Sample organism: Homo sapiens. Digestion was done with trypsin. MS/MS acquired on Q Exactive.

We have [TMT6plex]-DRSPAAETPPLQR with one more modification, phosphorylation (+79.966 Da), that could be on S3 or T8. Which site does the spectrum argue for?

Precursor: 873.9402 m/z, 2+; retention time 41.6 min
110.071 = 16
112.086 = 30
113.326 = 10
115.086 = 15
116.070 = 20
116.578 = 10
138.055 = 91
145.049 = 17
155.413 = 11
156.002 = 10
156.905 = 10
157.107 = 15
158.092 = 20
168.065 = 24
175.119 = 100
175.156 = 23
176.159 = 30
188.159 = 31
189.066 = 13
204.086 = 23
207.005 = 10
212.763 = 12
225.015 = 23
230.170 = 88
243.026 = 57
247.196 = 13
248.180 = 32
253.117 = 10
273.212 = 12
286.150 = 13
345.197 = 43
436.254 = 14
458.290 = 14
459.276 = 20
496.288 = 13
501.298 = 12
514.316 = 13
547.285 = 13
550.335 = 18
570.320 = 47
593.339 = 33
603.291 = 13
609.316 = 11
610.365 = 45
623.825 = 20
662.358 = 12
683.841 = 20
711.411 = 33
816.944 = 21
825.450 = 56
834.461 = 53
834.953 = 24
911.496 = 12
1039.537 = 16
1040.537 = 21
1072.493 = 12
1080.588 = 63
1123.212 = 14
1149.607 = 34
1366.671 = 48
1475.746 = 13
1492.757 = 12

S3, not T8, is consistent with y6 at 711.411 and y8 at 911.496. The site is S3: [TMT6plex]-DRS[Phospho]PAAETPPLQR.

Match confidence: firm, 99%
Peak labels: 175.119 [y1]; 610.365 [y5]; 711.411 [y6]; 911.496 [y8]; 345.197 [b1]; 501.298 [b2]; 157.107 [y1-H2O]; 158.092 [y1-NH3]; 286.150 [y2-NH3]; 496.288 [y4-NH3]; 593.339 [y5-NH3]; 570.320 [b3-H3PO4]; 1039.537 [b8-H3PO4]; 436.254 [internal PPLQ]; 112.086 [Imm-R-NH3]; 230.170 [whole tag]